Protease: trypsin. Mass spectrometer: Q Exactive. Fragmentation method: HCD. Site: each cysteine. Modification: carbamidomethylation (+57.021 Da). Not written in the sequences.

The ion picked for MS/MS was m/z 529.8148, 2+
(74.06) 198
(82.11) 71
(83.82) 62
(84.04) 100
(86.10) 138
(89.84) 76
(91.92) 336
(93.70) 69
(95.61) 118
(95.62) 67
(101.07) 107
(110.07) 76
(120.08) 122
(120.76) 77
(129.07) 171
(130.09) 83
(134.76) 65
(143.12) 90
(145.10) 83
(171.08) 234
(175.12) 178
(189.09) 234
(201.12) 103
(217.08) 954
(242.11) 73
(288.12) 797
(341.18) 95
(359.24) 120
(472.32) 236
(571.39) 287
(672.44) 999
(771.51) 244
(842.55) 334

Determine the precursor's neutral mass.
1057.615 Da, where the mass equals 2 times (m/z − 1.00728).

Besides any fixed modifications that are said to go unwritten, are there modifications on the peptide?
Negative.

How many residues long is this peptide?
10 residues.

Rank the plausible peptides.
- TDAVTVLLAR (confidence 99%)

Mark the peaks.
74.06 = a1 | 86.10 = immonium L/I | 175.12 = y1 | 189.09 = a2 | 201.12 = VT internal | 217.08 = b2 | 288.12 = b3 | 359.24 = y3 | 472.32 = y4 | 571.39 = y5 | 672.44 = y6 | 771.51 = y7

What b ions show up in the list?
b2 and b3.

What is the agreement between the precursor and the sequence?
Referenced to the computed m/z of 529.8139, the error is +1.8 ppm.